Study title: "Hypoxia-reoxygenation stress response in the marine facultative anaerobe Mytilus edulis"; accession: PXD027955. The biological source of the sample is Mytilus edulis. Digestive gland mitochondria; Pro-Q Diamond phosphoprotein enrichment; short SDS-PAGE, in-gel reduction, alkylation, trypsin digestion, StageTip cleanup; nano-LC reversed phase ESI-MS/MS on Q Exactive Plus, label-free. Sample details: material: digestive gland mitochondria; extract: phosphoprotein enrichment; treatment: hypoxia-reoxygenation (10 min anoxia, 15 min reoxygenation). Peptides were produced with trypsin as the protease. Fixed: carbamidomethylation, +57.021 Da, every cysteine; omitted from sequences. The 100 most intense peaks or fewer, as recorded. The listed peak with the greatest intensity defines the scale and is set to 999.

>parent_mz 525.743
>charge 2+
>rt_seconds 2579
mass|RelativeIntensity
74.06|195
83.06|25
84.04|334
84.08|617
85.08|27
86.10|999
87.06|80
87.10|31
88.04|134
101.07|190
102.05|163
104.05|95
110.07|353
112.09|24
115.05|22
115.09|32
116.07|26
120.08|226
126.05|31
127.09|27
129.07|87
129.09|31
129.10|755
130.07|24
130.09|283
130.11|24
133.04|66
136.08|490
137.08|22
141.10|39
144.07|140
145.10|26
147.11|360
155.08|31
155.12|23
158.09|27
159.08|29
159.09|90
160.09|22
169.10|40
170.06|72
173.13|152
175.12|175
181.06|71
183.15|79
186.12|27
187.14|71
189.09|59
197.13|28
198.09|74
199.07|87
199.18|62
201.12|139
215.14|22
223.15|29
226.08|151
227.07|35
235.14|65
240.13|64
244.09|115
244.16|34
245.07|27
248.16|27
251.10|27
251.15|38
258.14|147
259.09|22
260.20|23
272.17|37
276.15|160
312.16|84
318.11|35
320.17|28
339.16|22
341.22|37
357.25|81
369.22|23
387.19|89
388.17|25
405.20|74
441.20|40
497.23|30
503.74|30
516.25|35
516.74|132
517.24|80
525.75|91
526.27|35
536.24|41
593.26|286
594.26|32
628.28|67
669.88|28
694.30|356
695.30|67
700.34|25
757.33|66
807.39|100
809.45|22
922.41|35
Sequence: QDITGMEEK - 0.99
Chemical formula: C42H71N11O18S | Monoisotopic mass: 1049.4699 Da | Explained intensity: 61% | Backbone bonds with an ion: 8 of 8 | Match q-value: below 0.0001 | Protein match: Transmembrane and coiled-coil domains protein 1 (MEDL_46709, A0A8S3TKD1) | Protein's organism: Mytilus edulis | Observed mass: 1049.471 Da | Order taken from the database: none
Assigned peaks: immonium L/I (86.10) | y1-H2O (129.10) | immonium K-NH3 (84.08) | y1 (147.11) | y6 (694.30) | immonium E-H2O (84.04) | y5 (593.26) | y1-NH3 (130.09) | immonium T (74.06) | a1 (101.07) | immonium E (102.05) | y2 (276.15) | b2-H2O (226.08) | y2-H2O (258.14) | immonium D (88.04) | precursor-H2O^2+ (516.74) | b2 (244.09) | y7 (807.39) | immonium M (104.05) | y3-H2O (387.19) | precursor-H2O^2+ M+1 (517.24) | y3 (405.20) | b6-H2O (628.28) | y6 M+1 (695.30) | b7-H2O (757.33) | y4 (536.24) | b4-NH3 (441.20) | b2-NH3 (227.07) | int GME (318.11) | y8 (922.41) | immonium L/I M+1 (87.10) | b5-H2O (497.23) | immonium K-NH3 M+1 (85.08) | y3-NH3 (388.17) | y1-H2O M+1 (130.11) | b3-H2O (339.16)